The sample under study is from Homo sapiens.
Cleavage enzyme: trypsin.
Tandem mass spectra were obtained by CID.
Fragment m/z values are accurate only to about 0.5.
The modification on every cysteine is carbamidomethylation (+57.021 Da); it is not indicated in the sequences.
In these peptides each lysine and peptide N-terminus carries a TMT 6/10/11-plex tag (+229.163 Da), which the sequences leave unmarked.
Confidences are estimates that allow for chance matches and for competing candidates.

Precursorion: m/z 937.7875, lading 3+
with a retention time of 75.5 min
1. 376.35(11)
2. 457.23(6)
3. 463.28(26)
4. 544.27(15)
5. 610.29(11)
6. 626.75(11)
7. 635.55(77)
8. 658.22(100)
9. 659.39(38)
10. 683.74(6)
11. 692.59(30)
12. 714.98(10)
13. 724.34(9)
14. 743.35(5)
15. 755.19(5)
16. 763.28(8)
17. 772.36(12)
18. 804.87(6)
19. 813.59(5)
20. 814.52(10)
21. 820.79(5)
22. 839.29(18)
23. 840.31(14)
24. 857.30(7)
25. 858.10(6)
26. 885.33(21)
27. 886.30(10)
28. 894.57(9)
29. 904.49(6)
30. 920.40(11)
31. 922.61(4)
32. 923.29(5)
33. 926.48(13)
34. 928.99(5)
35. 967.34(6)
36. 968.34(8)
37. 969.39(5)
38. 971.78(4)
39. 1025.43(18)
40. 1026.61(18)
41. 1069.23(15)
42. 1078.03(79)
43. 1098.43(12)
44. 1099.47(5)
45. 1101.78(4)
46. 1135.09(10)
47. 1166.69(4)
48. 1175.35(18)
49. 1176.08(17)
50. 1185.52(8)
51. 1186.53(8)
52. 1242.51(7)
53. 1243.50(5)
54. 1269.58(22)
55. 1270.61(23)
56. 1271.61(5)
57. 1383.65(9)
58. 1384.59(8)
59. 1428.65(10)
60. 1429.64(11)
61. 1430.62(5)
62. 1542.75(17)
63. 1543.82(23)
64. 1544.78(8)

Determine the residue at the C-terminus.
K (lysine).

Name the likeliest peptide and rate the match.
NISNPPDMSGWNPFGEDNFSK
Estimated confidence: 0.99

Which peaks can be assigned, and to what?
{"376.35": "y(1)", "457.23": "b(2)", "463.28": "y(2)", "544.27": "b(3)", "610.29": "y(3)", "635.55": "y(9)^2", "658.22": "b(4)", "659.39": "b(4) isotope", "692.59": "y(10)^2", "714.98": "b(11)^2", "724.34": "y(4)", "755.19": "b(5)", "772.36": "b(12)^2", "804.87": "y(12)-H2O^2", "839.29": "y(5)", "857.30": "y(13)^2", "922.61": "b(15)^2", "967.34": "b(7)", "968.34": "y(6)", "969.39": "y(6) isotope", "1025.43": "y(7)", "1098.43": "b(8)", "1099.47": "b(8) isotope", "1101.78": "b(18)^2", "1175.35": "b(19)^2", "1185.52": "b(9)", "1242.51": "b(10)", "1243.50": "b(10) isotope", "1269.58": "y(9)", "1383.65": "y(10)", "1384.59": "y(10) isotope", "1428.65": "b(11)", "1429.64": "b(11) isotope", "1542.75": "b(12)"}

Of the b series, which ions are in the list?
b2, b3, b4, b5, b7, b8, b9, b10, b11, b12, b15, b18 and b19.